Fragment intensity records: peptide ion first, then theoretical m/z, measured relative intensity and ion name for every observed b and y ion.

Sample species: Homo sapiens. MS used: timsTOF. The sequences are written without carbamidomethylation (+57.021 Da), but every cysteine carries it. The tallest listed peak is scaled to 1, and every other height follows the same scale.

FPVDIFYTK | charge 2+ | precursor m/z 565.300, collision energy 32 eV
```text
245.128 -> 0.58 <b2>
344.197 -> 0.14 <b3>
411.224 -> 0.52 <y3>
459.224 -> 0.42 <b4>
558.292 -> 0.54 <y4>
572.308 -> 0.61 <b5>
671.376 -> 0.38 <y5>
719.376 -> 0.27 <b6>
786.403 -> 0.59 <y6>
885.472 -> 1.00 <y7>
982.524 -> 0.42 <y8>
983.487 -> 0.28 <b8>
```

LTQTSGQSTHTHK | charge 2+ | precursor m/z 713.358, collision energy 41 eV
```text
284.172 -> 0.71 <y2>
343.198 -> 0.83 <b3>
385.219 -> 1.00 <y3>
522.278 -> 0.81 <y4>
588.299 -> 0.82 <b6>
623.326 -> 0.91 <y5>
710.358 -> 0.21 <y6>
803.389 -> 0.83 <b8>
838.417 -> 0.40 <y7>
895.438 -> 0.27 <y8>
982.470 -> 0.32 <y9>
1083.518 -> 0.36 <y10>
1211.576 -> 0.49 <y11>
```

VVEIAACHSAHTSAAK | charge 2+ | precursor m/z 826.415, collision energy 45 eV
```text
218.150 -> 0.87 <y2>
289.187 -> 0.63 <y3>
328.187 -> 0.83 <b3>
441.271 -> 0.62 <b4>
477.267 -> 0.65 <y5>
512.308 -> 0.53 <b5>
583.345 -> 0.75 <b6>
614.326 -> 0.75 <y6>
685.363 -> 0.98 <y7>
772.395 -> 0.47 <y8>
880.435 -> 0.65 <b8>
909.454 -> 0.55 <y9>
967.467 -> 1.00 <b9>
1038.504 -> 0.54 <b10>
1069.484 -> 0.25 <y10>
1140.521 -> 0.47 <y11>
1211.559 -> 0.36 <y12>
1324.643 -> 0.36 <y13>
```

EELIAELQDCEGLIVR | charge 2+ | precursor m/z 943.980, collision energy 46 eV
```text
259.092 -> 0.09 <b2>
274.187 -> 0.41 <y2>
372.177 -> 1.00 <b3>
387.271 -> 0.29 <y3>
485.261 -> 0.45 <b4>
556.298 -> 0.25 <b5>
557.377 -> 0.22 <y5>
685.340 -> 0.37 <b6>
686.420 -> 0.18 <y6>
798.424 -> 0.39 <b7>
846.450 -> 0.42 <y7>
926.483 -> 0.24 <b8>
961.477 -> 0.20 <y8>
1089.536 -> 0.14 <y9>
1202.620 -> 0.18 <y10>
1331.662 -> 0.04 <y11>
1402.699 -> 0.16 <y12>
1500.689 -> 0.17 <b13>
```

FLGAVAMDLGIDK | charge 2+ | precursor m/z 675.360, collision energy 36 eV
```text
318.181 -> 0.80 <b3>
389.218 -> 0.39 <b4>
432.245 -> 0.66 <y4>
488.287 -> 0.65 <b5>
545.329 -> 1.00 <y5>
660.356 -> 0.43 <y6>
791.397 -> 0.84 <y7>
805.391 -> 0.26 <b8>
862.434 -> 0.59 <y8>
918.475 -> 0.39 <b9>
961.502 -> 0.68 <y9>
1032.539 -> 0.35 <y10>
1089.561 -> 0.37 <y11>
1202.645 -> 0.15 <y12>
```

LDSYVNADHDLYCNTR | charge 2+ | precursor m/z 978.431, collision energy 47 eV
```text
316.150 -> 0.18 <b3>
390.210 -> 0.48 <y3>
479.214 -> 0.79 <b4>
550.240 -> 0.96 <y4>
713.304 -> 1.00 <y5>
826.388 -> 0.27 <y6>
878.389 -> 0.76 <b8>
941.415 -> 0.27 <y7>
1078.474 -> 0.63 <y8>
1264.537 -> 0.84 <y10>
1378.580 -> 0.49 <y11>
```

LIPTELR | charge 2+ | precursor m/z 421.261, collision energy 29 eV
```text
288.203 -> 0.79 <y2>
324.228 -> 0.62 <b3>
417.246 -> 0.32 <y3>
425.276 -> 0.39 <b4>
518.293 -> 1.00 <y4>
554.318 -> 0.59 <b5>
615.346 -> 0.48 <y5>
728.430 -> 0.21 <y6>
```

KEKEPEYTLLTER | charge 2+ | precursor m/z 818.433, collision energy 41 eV
```text
405.209 -> 0.56 <y3>
515.282 -> 0.49 <b4>
518.293 -> 1.00 <y4>
732.425 -> 0.35 <y6>
741.378 -> 0.16 <b6>
895.488 -> 0.47 <y7>
904.441 -> 0.36 <b7>
1005.489 -> 0.24 <b8>
1024.531 -> 0.15 <y8>
1121.584 -> 0.24 <y9>
1250.626 -> 0.36 <y10>
```

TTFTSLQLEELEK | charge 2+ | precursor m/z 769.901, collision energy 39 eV
```text
350.171 -> 0.62 <b3>
451.219 -> 0.29 <b4>
538.251 -> 0.48 <b5>
647.325 -> 1.00 <y5>
651.335 -> 0.96 <b6>
760.409 -> 0.71 <y6>
888.467 -> 0.77 <y7>
1001.551 -> 0.29 <y8>
1088.583 -> 0.99 <y9>
1189.631 -> 0.41 <y10>
1336.699 -> 0.45 <y11>
```

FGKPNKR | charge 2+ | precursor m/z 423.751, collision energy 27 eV
```text
205.097 -> 0.21 <b2>
417.257 -> 0.23 <y3>
430.245 -> 0.16 <b4>
514.310 -> 1.00 <y4>
642.405 -> 0.15 <y5>
672.383 -> 0.17 <b6>
699.426 -> 0.36 <y6>
```

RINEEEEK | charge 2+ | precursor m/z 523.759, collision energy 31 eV
```text
384.235 -> 0.49 <b3>
405.198 -> 0.20 <y3>
513.278 -> 0.11 <b4>
642.321 -> 1.00 <b5>
663.283 -> 0.21 <y5>
771.363 -> 0.42 <b6>
777.326 -> 0.22 <y6>
890.410 -> 0.17 <y7>
900.406 -> 0.21 <b7>
```